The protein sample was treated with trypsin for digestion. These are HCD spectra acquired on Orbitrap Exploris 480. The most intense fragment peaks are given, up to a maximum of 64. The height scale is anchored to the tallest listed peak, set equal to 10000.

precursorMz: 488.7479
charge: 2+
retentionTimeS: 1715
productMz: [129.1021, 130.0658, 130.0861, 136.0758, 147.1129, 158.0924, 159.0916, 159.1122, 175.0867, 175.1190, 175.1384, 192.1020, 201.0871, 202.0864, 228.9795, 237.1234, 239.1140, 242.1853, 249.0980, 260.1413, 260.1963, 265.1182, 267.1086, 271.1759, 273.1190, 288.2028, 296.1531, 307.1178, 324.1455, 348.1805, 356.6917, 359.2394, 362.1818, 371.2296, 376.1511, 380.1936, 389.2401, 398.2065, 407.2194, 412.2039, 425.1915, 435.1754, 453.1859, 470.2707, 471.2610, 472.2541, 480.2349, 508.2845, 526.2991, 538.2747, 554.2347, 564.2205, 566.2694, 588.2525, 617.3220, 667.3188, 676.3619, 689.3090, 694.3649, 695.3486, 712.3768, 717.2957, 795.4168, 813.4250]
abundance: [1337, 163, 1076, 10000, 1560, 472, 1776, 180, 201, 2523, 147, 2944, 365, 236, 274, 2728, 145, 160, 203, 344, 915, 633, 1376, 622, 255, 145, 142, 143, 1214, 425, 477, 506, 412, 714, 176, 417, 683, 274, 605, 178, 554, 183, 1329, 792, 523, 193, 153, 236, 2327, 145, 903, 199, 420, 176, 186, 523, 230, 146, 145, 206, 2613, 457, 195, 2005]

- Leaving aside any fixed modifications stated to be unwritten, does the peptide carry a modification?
  None to report.

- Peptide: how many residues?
  A total of 7 residues.

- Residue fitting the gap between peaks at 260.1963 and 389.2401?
  For a gap of 129.0438, the match is glutamate (E), with residue mass 129.0426.

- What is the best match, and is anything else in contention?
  {"YTWHELK": "almost certain, 99%"}

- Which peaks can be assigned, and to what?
  136.0758: immonium Y, 237.1234: a2, 712.3768: y5, 526.2991: y4, 813.4250: y6, 159.0916: immonium W, 147.1129: y1, 267.1086: int. HE, 129.1021: y1-H2O, 453.1859: int. WHE, 324.1455: int. WH, 130.0861: y1-NH3, 260.1963: y2, 554.2347: int. TWHE, 371.2296: y3-H2O, 389.2401: y3, 265.1182: b2, 407.2194: y6²⁺, 425.1915: int. TWH, 356.6917: y5²⁺, 717.2957: b5, 348.1805: y5-NH3²⁺, 566.2694: int. WHEL, 380.1936: int. HEL, 362.1818: int. HEL-H2O, 398.2065: y6-H2O²⁺, 508.2845: y4-H2O, 695.3486: y5-NH3, 249.0980: int. HE-H2O, 795.4168: y6-H2O, 435.1754: int. WHE-H2O, 588.2525: b4, 242.1853: y2-H2O, 480.2349: parent-NH3²⁺, 689.3090: a5, 694.3649: y5-H2O, 239.1140: int. HE-CO, 296.1531: int. WH-CO